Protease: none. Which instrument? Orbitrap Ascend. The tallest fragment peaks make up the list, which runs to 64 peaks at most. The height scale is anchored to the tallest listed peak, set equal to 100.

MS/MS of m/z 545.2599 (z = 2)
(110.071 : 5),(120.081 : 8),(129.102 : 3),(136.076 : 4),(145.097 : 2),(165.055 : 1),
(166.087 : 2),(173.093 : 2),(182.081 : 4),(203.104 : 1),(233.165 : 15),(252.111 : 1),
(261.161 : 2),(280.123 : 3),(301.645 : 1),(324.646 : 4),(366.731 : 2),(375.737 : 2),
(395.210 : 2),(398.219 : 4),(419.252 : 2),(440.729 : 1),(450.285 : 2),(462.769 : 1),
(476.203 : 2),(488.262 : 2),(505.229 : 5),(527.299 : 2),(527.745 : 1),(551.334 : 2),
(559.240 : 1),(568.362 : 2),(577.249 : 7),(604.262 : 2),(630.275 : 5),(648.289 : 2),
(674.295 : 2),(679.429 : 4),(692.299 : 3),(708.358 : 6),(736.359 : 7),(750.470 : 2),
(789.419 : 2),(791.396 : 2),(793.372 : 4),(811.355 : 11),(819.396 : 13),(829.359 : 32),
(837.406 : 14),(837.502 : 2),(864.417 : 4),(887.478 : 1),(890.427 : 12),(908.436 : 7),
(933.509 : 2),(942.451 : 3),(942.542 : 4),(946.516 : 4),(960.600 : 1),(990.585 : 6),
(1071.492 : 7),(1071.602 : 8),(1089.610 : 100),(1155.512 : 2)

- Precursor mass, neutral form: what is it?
  1088.505 Da, i.e. (m/z − 1.00728) × 2.

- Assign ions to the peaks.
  {"imm H": 110.071, "imm F": 120.081, "imm Y": 136.076, "y1": 182.081, "a2": 233.165, "b2": 261.161, "b3": 398.219, "HNSH internal": 476.203, "y6-18": 674.295, "y6": 692.299, "a6": 708.358, "b6": 736.359, "y7-18": 811.355, "b7-18": 819.396, "y7": 829.359, "b7": 837.406, "b8-18": 890.427, "b8": 908.436, "y8": 942.451}

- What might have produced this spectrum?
  FIHNSHTAY, very high
Probably mixed in: RPPVTKASSF, charge 2, m/z 545.31; its peaks: y1 166.087, b4 450.285, b5 551.334, b6 679.429, y9 933.509